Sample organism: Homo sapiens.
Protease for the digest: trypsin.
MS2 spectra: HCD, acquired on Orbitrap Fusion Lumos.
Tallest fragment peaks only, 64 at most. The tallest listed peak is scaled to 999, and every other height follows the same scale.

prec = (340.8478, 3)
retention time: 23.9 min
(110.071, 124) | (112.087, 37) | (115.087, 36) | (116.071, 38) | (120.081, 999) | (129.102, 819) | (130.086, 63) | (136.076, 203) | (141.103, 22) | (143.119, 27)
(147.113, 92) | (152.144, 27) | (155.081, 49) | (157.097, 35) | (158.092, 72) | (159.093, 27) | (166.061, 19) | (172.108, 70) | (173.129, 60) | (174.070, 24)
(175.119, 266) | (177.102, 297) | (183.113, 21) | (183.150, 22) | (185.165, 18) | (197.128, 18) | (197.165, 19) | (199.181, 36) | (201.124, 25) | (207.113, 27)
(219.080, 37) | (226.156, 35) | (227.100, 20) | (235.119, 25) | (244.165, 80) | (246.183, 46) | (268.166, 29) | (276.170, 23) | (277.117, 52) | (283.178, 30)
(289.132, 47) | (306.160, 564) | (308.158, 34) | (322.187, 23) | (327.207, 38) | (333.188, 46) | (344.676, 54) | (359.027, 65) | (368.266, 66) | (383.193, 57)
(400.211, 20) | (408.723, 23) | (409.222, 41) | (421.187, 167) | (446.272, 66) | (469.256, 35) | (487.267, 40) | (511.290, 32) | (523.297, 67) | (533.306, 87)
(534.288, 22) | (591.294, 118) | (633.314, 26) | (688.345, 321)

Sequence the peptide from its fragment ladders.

With a charge of 3+, the precursor at m/z 340.8478 amounts to 1019.522 Da as a neutral molecule.

In the y series, reading runs from the C-terminus and begins at water plus a proton (19.018):
y1 175.119: +156.101 = R
y2 306.160: +131.041 = M
y3 421.187: +115.027 = D
y5 591.294: +170.107 = a gap that fits A + V, or G + L/I (order open)
y6 688.345: +97.051 = P
Step from the last y ion to MH+: 332.18 = a gap that this step does not resolve

b ions, from the N-terminus, starting at a proton (1.007):
b(n) 333.188: +332.181 = a gap that this step does not resolve
b(n) 487.267: +154.079 = a gap that fits G + P (order open)

From b 487.267, y 591.294 and the neutral mass: 57.02 = G
From b 487.267, y 421.187 and the neutral mass: 113.08 = L/I

Partial sequence: [332.181 Da]PGLDMR. Read L as L or I.

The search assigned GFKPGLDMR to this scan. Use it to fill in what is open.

- GFK: calculated 332.185, observed 332.181
Its calculated mass is 1019.522 Da, and the precursor gives 1019.522.

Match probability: 99%
Ion assignments:
- 120.08: Imm-F
- 306.16: y2
- 688.35: y6
- 177.10: a2
- 175.12: y1
- 421.19: y3
- 591.29: y5
- 158.09: y1-NH3
- 383.19: internal PGLD
- 344.68: y6++
- 155.08: internal PG
- 289.13: y2-NH3
- 333.19: b3
- 487.27: b5
- 112.09: Imm-R-NH3
- 469.26: b5-H2O
- 226.16: internal KP
- 283.18: internal KPG
- 268.17: internal PGL
- 207.11: b4-NH3++
- 408.72: y7++
- 276.17: internal FK
- 400.21: y7-NH3++